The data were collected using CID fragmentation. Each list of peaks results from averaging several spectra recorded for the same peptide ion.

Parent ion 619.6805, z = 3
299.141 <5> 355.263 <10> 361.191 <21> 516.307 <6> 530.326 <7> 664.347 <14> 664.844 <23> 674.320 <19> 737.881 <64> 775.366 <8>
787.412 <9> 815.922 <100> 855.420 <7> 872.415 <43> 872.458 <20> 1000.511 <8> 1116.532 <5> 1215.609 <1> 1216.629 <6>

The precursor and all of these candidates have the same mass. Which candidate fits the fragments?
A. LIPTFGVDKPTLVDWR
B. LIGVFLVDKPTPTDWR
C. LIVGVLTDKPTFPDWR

Answer B: LIGVFLVDKPTPTDWR. Matches among the b and y ions: 3 for A, 11 for B and 4 for C.

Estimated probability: 99%
Peak assignments: 815.922 y14(2+) | 737.881 y12(2+) | 872.415 y7 | 664.844 y11(2+) M+1 | 361.191 y2 | 872.458 y15(2+) | 674.320 y5 | 664.347 y11(2+) | 787.412 y13(2+) | 775.366 y6 | 1000.511 y8 | 530.326 b5